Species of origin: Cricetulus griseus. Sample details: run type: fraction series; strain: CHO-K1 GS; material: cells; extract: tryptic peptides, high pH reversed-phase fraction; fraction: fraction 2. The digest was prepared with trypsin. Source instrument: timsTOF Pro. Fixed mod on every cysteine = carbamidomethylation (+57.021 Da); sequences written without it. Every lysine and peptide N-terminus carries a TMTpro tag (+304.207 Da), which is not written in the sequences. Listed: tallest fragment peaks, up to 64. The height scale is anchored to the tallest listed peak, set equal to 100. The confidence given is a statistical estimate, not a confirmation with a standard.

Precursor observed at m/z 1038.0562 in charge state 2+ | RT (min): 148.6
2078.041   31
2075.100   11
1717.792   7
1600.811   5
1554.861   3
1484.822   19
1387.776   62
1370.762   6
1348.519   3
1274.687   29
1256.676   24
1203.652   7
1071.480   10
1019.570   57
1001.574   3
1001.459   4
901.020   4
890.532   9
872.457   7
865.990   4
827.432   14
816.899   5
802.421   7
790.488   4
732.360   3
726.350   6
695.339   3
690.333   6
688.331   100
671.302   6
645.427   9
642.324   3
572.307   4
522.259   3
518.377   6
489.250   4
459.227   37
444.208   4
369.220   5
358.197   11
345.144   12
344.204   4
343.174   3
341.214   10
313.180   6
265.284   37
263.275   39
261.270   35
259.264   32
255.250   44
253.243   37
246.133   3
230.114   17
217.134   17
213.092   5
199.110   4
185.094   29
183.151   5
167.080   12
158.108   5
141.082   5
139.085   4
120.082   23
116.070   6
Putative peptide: LVQSGTEPSALPFVDPN
ID confidence: secure
Chemical formula: C87[13C]7H148N20[15N]2O30
Theoretical neutral mass: 2074.0907 Da
Precursor mass error: +3.4 ppm
Stretches of unproven order: L1-Q3, S4-T6, P8-S9, P16-N17
Assignments:
- imm F, 120.082
- PS-H2O internal, 167.080
- PS internal, 185.094
- y2, 230.114
- y3, 345.144
- y4, 444.208
- PFVD internal, 459.227
- b3, 645.427
- y6-NH3, 671.302
- y6, 688.331
- y8, 872.457
- b6, 890.532
- b7-H2O, 1001.574
- b7, 1019.570
- b9, 1203.652
- b10-H2O, 1256.676
- b10, 1274.687
- b11-NH3, 1370.762
- b11, 1387.776
- b12, 1484.822
- precursor, 2075.100